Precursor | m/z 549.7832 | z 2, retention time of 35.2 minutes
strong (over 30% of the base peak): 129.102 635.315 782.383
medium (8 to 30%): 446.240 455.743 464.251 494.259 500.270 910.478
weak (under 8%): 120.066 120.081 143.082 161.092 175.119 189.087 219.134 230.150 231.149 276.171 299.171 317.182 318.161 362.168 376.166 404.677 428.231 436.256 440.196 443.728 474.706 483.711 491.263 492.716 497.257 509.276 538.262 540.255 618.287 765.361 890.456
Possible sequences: {"STKFPAYER": 0.99}
Mods: none
Monoisotopic mass: 1097.5506 Da
Error: +1.2 ppm
Backbone bonds with an ion: 5 of 8
Taxon: Homo sapiens
Residues the ladder does not order: S1-T2, A6-E8
Identified fragments: 120.08 = F immonium, 161.09 = a2, 175.12 = y1, 189.09 = b2, 230.15 = TK internal, 276.17 = KF internal, 299.17 = b3-H2O, 317.18 = b3, 318.16 = y5 2+, 436.26 = a4, 446.24 = b4-H2O, 455.74 = y7 2+, 464.25 = b4, 497.26 = y8-H2O 2+, 538.26 = y4, 618.29 = y5-NH3, 635.32 = y5, 765.36 = y6-NH3, 782.38 = y6, 910.48 = y7

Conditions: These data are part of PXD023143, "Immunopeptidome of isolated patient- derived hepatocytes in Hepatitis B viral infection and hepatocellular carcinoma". This sample is of Homo sapiens origin. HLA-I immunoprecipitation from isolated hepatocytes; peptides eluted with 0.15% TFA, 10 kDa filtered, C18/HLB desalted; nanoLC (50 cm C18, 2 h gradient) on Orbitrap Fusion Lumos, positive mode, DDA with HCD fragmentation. Conditions of this sample: extract: HLA-I bound peptides (immunoprecipitation). Digestion protocol: none (no protease). Peptides were fragmented with HCD and the spectra were recorded on Orbitrap Fusion Lumos.